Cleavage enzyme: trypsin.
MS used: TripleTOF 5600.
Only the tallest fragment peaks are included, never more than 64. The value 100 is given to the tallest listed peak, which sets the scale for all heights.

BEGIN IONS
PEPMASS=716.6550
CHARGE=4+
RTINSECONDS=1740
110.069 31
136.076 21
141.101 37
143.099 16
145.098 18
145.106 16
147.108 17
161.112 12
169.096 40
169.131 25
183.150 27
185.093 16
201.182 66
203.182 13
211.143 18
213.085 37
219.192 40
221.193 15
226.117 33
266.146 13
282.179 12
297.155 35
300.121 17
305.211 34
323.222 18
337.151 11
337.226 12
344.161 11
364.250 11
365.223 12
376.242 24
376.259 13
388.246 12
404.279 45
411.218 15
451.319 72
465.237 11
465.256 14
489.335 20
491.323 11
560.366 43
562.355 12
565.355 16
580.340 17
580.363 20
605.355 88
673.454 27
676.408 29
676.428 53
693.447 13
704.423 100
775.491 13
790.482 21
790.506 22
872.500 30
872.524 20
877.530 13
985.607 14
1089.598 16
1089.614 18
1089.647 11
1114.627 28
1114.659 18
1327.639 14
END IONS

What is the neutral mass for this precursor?
The value is 2862.591 Da, the product of (m/z − 1.00728) and 4.

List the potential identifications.
1) [iTRAQ8plex]-VSNVPALEPQAPAPVPDSPLEK[iTRAQ8plex] [0.99]

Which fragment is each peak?
297.155 [internal-PQA] | 300.121 [internal-PDS] | 305.211 [cleaved tag] | 404.279 [b1] | 451.319 [y1] | 562.355 [y2-H2O] | 580.363 [y2] | 605.355 [b3] | 676.408 [y3-NH3] | 676.428 [a4] | 693.447 [y3] | 704.423 [b4] | 790.506 [y4] | 872.524 [b6] | 877.530 [y5] | 985.607 [b7] | 1089.614 [y7] | 1114.627 [b8]

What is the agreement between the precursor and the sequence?
Theory gives m/z 716.6561; the error is then -1.5 ppm.